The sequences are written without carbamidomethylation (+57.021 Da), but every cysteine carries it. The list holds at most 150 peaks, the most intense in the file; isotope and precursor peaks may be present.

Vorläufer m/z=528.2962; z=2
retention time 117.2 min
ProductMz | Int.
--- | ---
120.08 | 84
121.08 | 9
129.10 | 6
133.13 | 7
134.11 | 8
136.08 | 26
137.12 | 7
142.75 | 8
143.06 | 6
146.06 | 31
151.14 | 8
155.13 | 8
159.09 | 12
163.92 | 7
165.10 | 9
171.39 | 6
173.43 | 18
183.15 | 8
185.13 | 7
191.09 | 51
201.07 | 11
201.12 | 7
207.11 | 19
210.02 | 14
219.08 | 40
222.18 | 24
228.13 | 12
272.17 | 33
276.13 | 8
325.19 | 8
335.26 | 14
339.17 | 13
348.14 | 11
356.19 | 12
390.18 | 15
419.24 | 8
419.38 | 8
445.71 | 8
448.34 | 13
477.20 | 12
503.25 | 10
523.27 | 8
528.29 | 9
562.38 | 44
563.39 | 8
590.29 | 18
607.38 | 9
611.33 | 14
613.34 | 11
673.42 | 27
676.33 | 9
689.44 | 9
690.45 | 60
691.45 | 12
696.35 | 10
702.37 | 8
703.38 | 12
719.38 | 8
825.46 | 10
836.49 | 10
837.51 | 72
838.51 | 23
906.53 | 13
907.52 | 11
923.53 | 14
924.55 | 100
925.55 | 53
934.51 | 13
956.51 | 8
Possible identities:
  MSFQNLLAK(+4), 99%
Molecular formula: C47H74[2H]4N12O13S | Precursor error: -0.4 ppm | Cleavages seen: 8 of 8 | Protein match: AP-3 complex subunit delta-1 (AP3D1, O14617) | Species: Homo sapiens
Annotation:
* 924.55 = y8
* 120.08 = imm(F)
* 837.51 = y7
* 690.45 = y6
* 925.55 = y8 M+1
* 191.09 = a2
* 562.38 = y5
* 219.08 = b2
* 673.42 = y6-17
* 222.18 = y2
* 838.51 = y7 M+1
* 390.18 = FQN internal
* 335.26 = y3
* 906.53 = y8-18
* 448.34 = y4
* 691.45 = y6 M+1
* 228.13 = NL internal
* 356.19 = QNL internal
* 348.14 = b3-18
* 201.07 = b2-18
* 907.52 = y8-17
* 121.08 = imm(F) M+1
* 134.11 = y1-17
* 563.39 = y5 M+1
* 276.13 = FQ internal
* 151.14 = y1
* 185.13 = LA internal
* 133.13 = y1-18

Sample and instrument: Material from Homo sapiens was analysed. Experimental condition: strain: HEK293T; material: cells; extract: FLAG pull-down of PP7-tagged RNA. Enzyme: trypsin. The instrument was Orbitrap Fusion, and the fragmentation method was HCD.